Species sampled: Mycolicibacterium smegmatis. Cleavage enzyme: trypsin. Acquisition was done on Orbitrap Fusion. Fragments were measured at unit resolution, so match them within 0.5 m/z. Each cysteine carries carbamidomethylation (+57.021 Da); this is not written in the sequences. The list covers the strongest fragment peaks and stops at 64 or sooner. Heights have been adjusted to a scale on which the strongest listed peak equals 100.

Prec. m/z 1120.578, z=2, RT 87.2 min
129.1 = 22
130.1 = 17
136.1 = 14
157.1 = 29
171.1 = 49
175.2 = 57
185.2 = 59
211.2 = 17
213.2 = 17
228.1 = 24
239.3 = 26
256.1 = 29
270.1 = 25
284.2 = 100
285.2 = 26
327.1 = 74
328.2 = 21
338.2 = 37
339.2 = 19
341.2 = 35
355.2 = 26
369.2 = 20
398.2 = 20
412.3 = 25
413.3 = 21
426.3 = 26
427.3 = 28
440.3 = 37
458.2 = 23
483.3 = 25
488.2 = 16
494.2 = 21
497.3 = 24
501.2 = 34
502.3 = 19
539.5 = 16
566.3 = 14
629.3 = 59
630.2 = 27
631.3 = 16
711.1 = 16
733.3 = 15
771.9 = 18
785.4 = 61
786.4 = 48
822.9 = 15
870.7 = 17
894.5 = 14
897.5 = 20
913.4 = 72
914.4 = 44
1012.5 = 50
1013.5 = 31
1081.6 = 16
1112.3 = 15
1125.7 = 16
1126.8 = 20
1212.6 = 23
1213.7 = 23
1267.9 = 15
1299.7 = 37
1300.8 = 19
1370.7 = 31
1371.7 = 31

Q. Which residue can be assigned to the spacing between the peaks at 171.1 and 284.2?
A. The spacing comes out at 113.1. That corresponds to leucine or isoleucine (L/I), residue mass 113.1.

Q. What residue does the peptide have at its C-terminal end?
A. R (arginine).

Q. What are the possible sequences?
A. VAIVGVGNCASSLVQGVQYYR (prob. 99%)

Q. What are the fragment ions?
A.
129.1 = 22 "?"
130.1 = 17 "?"
136.1 = 14 "Imm-Y"
157.1 = 29 "y1-H2O"
171.1 = 49 "b2"
175.2 = 57 "y1"
185.2 = 59 "?"
211.2 = 17 "?"
213.2 = 17 "?"
228.1 = 24 "?"
239.3 = 26 "?"
256.1 = 29 "a3"
270.1 = 25 "?"
284.2 = 100 "b3"
285.2 = 26 "?"
327.1 = 74 "?"
328.2 = 21 "?"
338.2 = 37 "y2"
339.2 = 19 "?"
341.2 = 35 "?"
355.2 = 26 "?"
369.2 = 20 "?"
398.2 = 20 "?"
412.3 = 25 "a5"
413.3 = 21 "?"
426.3 = 26 "?"
427.3 = 28 "?"
440.3 = 37 "b5"
458.2 = 23 "?"
483.3 = 25 "y3-H2O"
488.2 = 16 "?"
494.2 = 21 "?"
497.3 = 24 "?"
501.2 = 34 "y3"
502.3 = 19 "?"
539.5 = 16 "b6"
566.3 = 14 "?"
629.3 = 59 "y4"
630.2 = 27 "y4 isotope"
631.3 = 16 "?"
711.1 = 16 "?"
733.3 = 15 "?"
771.9 = 18 "?"
785.4 = 61 "y6"
786.4 = 48 "?"
822.9 = 15 "y14++"
870.7 = 17 "?"
894.5 = 14 "?"
897.5 = 20 "?"
913.4 = 72 "y7"
914.4 = 44 "y7 isotope"
1012.5 = 50 "y8"
1013.5 = 31 "y8 isotope"
1081.6 = 16 "?"
1112.3 = 15 "?"
1125.7 = 16 "y9"
1126.8 = 20 "?"
1212.6 = 23 "y10"
1213.7 = 23 "?"
1267.9 = 15 "?"
1299.7 = 37 "y11"
1300.8 = 19 "y11 isotope"
1370.7 = 31 "y12"
1371.7 = 31 "y12 isotope"